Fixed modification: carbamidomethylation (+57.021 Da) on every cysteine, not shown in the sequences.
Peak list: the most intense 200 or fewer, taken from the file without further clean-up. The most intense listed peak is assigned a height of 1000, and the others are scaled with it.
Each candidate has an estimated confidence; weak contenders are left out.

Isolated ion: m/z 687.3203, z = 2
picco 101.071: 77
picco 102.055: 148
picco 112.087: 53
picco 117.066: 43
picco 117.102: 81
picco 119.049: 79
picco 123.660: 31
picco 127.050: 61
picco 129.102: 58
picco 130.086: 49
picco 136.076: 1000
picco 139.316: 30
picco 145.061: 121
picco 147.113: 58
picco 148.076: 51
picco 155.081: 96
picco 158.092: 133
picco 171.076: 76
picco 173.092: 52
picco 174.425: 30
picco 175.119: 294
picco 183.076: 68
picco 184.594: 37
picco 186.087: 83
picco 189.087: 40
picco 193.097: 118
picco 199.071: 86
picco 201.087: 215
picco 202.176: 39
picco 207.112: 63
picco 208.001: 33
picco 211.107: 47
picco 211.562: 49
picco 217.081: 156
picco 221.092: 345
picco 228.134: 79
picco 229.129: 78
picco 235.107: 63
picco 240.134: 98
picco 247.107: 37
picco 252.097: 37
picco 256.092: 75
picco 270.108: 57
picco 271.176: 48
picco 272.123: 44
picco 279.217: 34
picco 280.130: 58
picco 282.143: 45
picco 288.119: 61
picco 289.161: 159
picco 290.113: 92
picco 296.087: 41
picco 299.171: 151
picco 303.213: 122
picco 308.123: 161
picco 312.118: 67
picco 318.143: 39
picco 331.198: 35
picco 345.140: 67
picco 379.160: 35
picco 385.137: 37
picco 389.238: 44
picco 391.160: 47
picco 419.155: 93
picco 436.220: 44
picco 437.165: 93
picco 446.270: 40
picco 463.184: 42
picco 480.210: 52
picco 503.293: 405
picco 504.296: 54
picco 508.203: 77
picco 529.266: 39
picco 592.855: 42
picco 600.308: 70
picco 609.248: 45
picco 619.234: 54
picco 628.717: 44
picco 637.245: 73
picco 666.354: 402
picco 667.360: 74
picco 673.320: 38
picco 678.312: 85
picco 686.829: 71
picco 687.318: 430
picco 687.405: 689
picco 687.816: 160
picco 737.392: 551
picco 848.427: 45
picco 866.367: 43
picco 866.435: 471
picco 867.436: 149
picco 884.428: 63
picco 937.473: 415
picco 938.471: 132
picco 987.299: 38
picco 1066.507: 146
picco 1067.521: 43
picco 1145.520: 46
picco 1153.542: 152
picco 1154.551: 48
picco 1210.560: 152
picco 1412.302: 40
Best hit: YGSEAEAYGSLAR
Estimated confidence: 99%
Runners-up: none in contention
Error: +0.1 ppm
Intensity explained: 70%
Marked peaks:
102.055 imm. E
112.087 imm. R-NH3
117.066 GS-CO internal
127.050 GS-H2O internal
136.076 imm. Y
145.061 GS internal
158.092 y1-NH3
173.092 EA-CO internal
175.119 y1
183.076 EA-H2O internal
189.087 SE-CO internal
193.097 a2
199.071 SE-H2O internal
201.087 EA internal
207.112 AY-CO internal
217.081 SE internal
221.092 b2
229.129 y2-NH3
235.107 AY internal
270.108 SEA-H2O internal
272.123 AEA internal
280.130 a3
288.119 SEA internal
290.113 b3-H2O
308.123 b3
345.140 GSEA internal
379.160 AYGS internal
419.155 b4-H2O
437.165 b4
446.270 y4
480.210 a5
503.293 y5
504.296 y5 iso1
508.203 b5
609.248 a6
619.234 b6-H2O
637.245 b6
666.354 y6
667.360 y6 iso1
678.312 prec-H2O 2+
687.318 prec 2+
687.816 prec 2+ iso1
737.392 y7
848.427 y8-H2O
866.435 y8
867.436 y8 iso1
937.473 y9
938.471 y9 iso1
1066.507 y10
1153.542 y11
1154.551 y11 iso1
1210.560 y12

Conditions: The analysed material came from Brugia malayi. Recorded for this sample: material: whole worms; time: adult male; treatment: PNGase F deglycosylation in 18O water; extract: total tryptic peptides (no enrichment). Protein digestion was performed with trypsin. The measurements were made on Q Exactive.